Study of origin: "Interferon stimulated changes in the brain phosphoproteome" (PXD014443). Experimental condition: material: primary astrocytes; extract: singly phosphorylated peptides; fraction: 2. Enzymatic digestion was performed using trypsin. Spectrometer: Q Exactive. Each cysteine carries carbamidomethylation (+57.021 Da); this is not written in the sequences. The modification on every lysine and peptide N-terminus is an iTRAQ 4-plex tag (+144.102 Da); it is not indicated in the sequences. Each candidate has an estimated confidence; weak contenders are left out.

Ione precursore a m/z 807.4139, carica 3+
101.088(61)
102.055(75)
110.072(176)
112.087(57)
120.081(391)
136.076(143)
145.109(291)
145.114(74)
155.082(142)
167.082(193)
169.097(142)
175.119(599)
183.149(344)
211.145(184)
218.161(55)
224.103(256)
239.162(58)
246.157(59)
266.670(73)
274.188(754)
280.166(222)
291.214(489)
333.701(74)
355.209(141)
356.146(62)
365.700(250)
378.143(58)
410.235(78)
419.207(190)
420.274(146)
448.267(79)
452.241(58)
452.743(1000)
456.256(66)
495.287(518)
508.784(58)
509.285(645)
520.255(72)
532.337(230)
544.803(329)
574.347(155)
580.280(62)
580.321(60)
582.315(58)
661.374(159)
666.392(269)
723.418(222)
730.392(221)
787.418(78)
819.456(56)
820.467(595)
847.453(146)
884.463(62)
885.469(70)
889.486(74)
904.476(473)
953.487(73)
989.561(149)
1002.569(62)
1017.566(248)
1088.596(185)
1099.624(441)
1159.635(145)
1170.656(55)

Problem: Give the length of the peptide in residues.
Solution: 19 amino acid residues.

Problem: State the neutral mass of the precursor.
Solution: Neutral mass = 3 × (m/z − 1.00728) = 2419.220 Da.

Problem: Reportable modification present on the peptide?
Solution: Yes. The peptide carries the following: phosphorylation on S11 and oxidation on M18.

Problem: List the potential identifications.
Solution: KDEWGLAAPIS[Phospho]PGPLTPM[Oxidation]R - 0.99

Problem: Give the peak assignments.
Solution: 175.119: y1; 419.207: y3; 520.255: y4; 730.392: y6; 365.700: y6^2; 787.418: y7; 884.463: y8; 532.337: b2; 266.670: b2^2; 661.374: b3; 847.453: b4; 904.476: b5; 452.743: b5^2; 1017.566: b6; 509.285: b6^2; 1088.596: b7; 544.803: b7^2; 1159.635: b8; 580.321: b8^2; 355.209: y3-CH4SO; 456.256: y4-CH4SO; 666.392: y6-CH4SO; 333.701: y6-CH4SO^2; 723.418: y7-CH4SO; 820.467: y8-CH4SO; 953.487: y9-H3PO4; 582.315: y11-H3PO4^2; 819.456: a4; 989.561: a6; 155.082: int. PG; 169.097: int. AP; 183.149: int. PI-CO; 211.145: int. PI; 378.143: int. PIS[Phospho]; 102.055: imm E; 112.087: imm R-NH3; 145.109: whole tag; 885.469: y8 isotope

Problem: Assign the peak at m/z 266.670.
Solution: m/z 266.670 is labelled b2^2, which refers to the first 2 residues (KD), charge 2+.

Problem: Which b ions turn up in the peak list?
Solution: b2, b3, b4, b5, b6, b7 and b8.